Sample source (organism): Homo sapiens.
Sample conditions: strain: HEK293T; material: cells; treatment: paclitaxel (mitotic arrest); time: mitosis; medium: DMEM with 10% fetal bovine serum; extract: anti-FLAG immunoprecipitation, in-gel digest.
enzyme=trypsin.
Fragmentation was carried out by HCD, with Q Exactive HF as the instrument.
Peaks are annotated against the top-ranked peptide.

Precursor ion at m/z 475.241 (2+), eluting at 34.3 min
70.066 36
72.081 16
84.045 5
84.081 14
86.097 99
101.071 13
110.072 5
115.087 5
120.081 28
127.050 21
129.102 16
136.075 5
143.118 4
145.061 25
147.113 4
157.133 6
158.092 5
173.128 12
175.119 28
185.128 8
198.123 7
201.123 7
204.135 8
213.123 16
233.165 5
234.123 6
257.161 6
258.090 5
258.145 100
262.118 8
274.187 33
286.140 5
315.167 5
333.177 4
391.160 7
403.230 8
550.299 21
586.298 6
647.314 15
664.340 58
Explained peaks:
  175.119 y1 +R
  274.187 y2 +V
  403.230 y3 +E
  550.299 y4 +F
  664.340 y5 +N
  286.140 b2 +[+57.0215]-DL
  158.092 y1-NH3
  257.161 y2-NH3
  647.314 y5-NH3
  145.061 a1
  258.145 a2
  234.123 NF-CO internal
  262.118 NF internal
  391.160 NFE internal
  72.081 V immonium
  84.045 E-H2O immonium
  86.097 L/I immonium
  120.081 F immonium
First choice: [+57.0215]-DLNFEVR (tentative) / D[+57.0215]LNFEVR (speculative)
Observed mass: 948.467 Da